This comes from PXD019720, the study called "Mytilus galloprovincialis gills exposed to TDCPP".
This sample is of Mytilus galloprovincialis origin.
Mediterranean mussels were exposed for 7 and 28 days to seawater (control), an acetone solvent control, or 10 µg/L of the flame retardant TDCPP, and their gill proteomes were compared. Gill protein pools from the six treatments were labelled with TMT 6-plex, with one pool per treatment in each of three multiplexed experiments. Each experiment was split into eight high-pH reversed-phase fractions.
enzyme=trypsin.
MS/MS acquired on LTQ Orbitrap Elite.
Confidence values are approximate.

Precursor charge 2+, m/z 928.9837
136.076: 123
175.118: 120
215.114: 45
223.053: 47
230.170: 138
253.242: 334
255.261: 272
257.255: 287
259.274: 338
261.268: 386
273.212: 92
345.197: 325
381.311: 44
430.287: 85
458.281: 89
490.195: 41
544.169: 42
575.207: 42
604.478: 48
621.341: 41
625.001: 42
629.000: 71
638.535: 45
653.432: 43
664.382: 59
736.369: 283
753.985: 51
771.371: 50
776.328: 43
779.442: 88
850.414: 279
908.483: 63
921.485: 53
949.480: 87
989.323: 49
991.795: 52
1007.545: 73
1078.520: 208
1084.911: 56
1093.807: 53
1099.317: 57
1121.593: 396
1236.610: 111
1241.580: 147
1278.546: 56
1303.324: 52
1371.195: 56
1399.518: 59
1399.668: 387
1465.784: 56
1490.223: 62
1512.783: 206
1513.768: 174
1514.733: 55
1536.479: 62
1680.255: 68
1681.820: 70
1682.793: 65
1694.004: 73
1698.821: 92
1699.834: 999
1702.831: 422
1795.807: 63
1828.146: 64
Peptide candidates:
- [TMT6plex]-DIYDNVEYLASLGR	secure, 99%
Mods: a TMT 6/10/11-plex tag on the N-terminus
Formula: C80[13C]4H130N19[15N]O27
Theoretical neutral mass: 1855.9519 Da
Error: +0.5 ppm
Intensity explained: 39%
Cleavages seen: 9 of 13
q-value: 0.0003
Source protein: Flotillin (MGAL_10B055719, A0A8B6CV11)
Residues: 156-169
Measured neutral mass: 1855.953 Da
Annotation: 136.076 is imm. Y | 175.118 is y1 | 215.114 is y2-NH3 | 230.170 is cleaved tag | 345.197 is b1 | 430.287 is a2 | 458.281 is b2 | 621.341 is b3 | 736.369 is b4 | 779.442 is y7 | 850.414 is b5 | 908.483 is y8 | 921.485 is a6 | 949.480 is b6 | 1007.545 is y9 | 1078.520 is b7 | 1121.593 is y10 | 1236.610 is y11 | 1241.580 is b8 | 1399.668 is y12 | 1512.783 is y13